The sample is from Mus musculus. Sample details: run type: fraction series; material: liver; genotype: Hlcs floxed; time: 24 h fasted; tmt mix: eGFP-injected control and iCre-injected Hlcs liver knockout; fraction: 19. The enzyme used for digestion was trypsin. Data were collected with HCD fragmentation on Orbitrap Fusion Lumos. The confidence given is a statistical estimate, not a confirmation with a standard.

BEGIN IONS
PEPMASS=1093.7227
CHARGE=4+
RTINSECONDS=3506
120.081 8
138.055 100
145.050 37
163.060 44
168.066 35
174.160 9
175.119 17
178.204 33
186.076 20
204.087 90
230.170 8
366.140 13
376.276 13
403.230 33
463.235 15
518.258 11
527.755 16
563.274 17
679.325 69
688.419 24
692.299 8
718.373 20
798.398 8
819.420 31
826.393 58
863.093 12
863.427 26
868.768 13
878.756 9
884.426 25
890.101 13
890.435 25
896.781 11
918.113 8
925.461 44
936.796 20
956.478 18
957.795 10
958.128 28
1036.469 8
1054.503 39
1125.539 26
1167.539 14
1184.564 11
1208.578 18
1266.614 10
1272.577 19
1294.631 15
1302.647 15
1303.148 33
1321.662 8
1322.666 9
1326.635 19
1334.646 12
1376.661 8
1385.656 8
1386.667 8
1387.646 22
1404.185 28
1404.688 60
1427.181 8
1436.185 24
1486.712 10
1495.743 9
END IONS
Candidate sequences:
1. (tmt)-GNYDFVEAM(ox)IVNN(HexNAc2Hex8)HTSLDVER via the M+1 peak (prob. 90%)
Mods: a TMT 6/10/11-plex tag on the N-terminus, oxidation on M9 and an N-glycan of composition HexNAc2Hex8 on N13 | Formula: C176[13C]4H285N32[15N]O89S | Calculated mass: 4369.8615 Da | Matched intensity: 60% | Protein: Neutral cholesterol ester hydrolase 1 (Nceh1, Q8BLF1) | Residues: 258-278 | Observed mass: 4370.862 Da (M+1 peak) | Residues the ladder does not order: G1-D4, S16-L17, V19-E20
Annotated peaks:
- y1, 175.119
- y3, 403.230
- y4, 518.258
- y6, 718.373
- y7, 819.420
- y8, 956.478
- y10, 1184.564
- b4, 679.325
- b5, 826.393
- b6, 925.461
- b7, 1054.503
- b8, 1125.539
- b9, 1272.577
- b10, 1385.656
- y10-NH3, 1167.539
- y11-NH3, 1266.614
- b9-CH4SO, 1208.578
- b10-CH4SO, 1321.662
- a5, 798.398
- ox HexNAc fragment, 138.055
- ox HexNAc-2H2O, 168.066
- ox HexNAc-H2O, 186.076
- ox HexNAc, 204.087
- ox HexHexNAc, 366.140
- Y0+++, 890.101
- Y1+++, 957.795
- Y0++, 1334.646
- Y1++, 1436.185
- imm. F, 120.081
- intact tag, 230.170
- Y0+++ 13C, 890.435
- Y1+++ 13C, 958.128
- b10-CH4SO 13C, 1322.666
- b10 13C, 1386.667